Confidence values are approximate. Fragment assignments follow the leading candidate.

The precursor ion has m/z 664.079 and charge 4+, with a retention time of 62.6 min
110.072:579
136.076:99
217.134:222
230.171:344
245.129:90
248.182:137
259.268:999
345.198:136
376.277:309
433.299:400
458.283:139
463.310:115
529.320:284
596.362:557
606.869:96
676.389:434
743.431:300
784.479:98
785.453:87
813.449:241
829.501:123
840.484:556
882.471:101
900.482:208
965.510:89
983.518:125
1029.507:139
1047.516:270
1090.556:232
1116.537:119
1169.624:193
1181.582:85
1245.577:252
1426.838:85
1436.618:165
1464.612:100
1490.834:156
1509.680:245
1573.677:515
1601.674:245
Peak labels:
110.072: H immonium
136.076: Y immonium
217.134: int(PF-CO)
230.171: intact tag
245.129: int(PF)
345.198: b1
376.277: y1
433.299: y2
458.283: b2
529.320: b3
596.362: y3
676.389: b4
743.431: y4
785.453: a5
813.449: b5
840.484: y5
882.471: b6-H2O
900.482: b6
983.518: b7-CH4SO
1029.507: b7-H2O
1047.516: b7
1436.618: a10
1464.612: b10
1573.677: a11
1601.674: b11
Peptide call: (tmt)-DIAFHSM(ox)C(triox)EHHLVPFYGK(tmt)
Reliability: good, 85%
Not ruled out: something else - speculative, 15%
Modified residues: a TMT 6/10/11-plex tag on the N-terminus, oxidation on M7, trioxidation on C8 and a TMT 6/10/11-plex tag on K18
Chemical formula: C114[13C]8H179N27[15N]2O33S2
Share of listed intensity explained: 69%
Backbone bonds with an ion: 14 of 17
Species: Bacillus subtilis
Neutral mass: 2652.287 Da
Residues the ladder does not order: C8-H10, L12-V13

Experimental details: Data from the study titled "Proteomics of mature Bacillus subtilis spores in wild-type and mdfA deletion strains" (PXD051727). Biological source: Bacillus subtilis PY79. Experimental condition: strain: PY79; material: mature spores; extract: high pH reversed-phase peptide fraction; fraction: 4. Digested with trypsin. Mass spectrometer used: Orbitrap Fusion.